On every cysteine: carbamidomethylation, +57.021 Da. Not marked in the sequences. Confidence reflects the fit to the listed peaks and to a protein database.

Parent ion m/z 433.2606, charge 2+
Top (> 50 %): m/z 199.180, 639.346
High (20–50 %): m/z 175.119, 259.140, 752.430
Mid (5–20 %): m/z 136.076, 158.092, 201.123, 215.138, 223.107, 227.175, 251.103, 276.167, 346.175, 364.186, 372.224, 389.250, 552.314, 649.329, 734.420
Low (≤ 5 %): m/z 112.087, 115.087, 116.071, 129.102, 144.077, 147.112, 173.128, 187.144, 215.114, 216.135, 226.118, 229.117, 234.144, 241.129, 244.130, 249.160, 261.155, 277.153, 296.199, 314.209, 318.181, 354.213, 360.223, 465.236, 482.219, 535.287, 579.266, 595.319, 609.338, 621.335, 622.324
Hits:
1. LLSYITR (confidence 0.99)
Modified residues: none
Chemical formula: C40H68N10O11
Calculated mass: 864.5069 Da
Backbone bonds with an ion: 6 of 6
Order not shown by the fragments: none
Peak assignments:
112.09  Imm-R-17
136.08  Imm-Y
158.09  y1-17
173.13  internal LS-28
175.12  y1
187.14  internal IT-28
199.18  a2
201.12  internal LS
215.14  internal IT
223.11  internal SY-28
227.18  b2
249.16  internal YI-28
251.10  internal SY
259.14  y2-17
276.17  y2
277.15  internal YI
296.20  b3-18
314.21  b3
346.18  internal LSY-18
364.19  internal LSY
372.22  y3-17
389.25  y3
465.24  internal SYIT
535.29  y4-17
552.31  y4
621.34  y5-18
622.32  y5-17
639.35  y5
734.42  y6-18
752.43  y6

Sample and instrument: Recorded for this sample: run type: standard. The spectra were recorded with HCD fragmentation. These are synthetic peptides, not a digest.